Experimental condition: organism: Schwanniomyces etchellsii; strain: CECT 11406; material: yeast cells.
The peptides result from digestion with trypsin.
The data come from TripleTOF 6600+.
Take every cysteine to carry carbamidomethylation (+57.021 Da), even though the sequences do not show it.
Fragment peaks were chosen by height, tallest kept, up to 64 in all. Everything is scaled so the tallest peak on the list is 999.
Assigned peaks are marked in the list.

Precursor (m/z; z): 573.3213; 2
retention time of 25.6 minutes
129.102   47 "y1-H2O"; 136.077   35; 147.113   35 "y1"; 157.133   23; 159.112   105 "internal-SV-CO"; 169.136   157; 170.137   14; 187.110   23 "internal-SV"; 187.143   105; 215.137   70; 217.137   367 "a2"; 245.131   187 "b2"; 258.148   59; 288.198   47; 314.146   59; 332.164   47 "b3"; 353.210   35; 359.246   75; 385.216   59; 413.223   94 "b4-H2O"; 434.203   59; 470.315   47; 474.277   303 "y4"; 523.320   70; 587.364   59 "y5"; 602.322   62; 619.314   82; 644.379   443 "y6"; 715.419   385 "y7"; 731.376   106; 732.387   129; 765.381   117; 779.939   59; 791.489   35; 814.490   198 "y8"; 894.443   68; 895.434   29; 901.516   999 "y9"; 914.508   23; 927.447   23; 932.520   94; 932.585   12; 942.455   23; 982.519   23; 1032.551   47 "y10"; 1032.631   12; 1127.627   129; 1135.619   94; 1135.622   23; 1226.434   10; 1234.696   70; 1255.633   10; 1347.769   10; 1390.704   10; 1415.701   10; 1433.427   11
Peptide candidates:
1. LMSVAGLPMVK (confidence 90%)
Mods: none
Molecular formula: C51H92N12O13S2
Backbone bonds with an ion: 8 of 10
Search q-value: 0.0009
Stretches of unproven order: P8-V10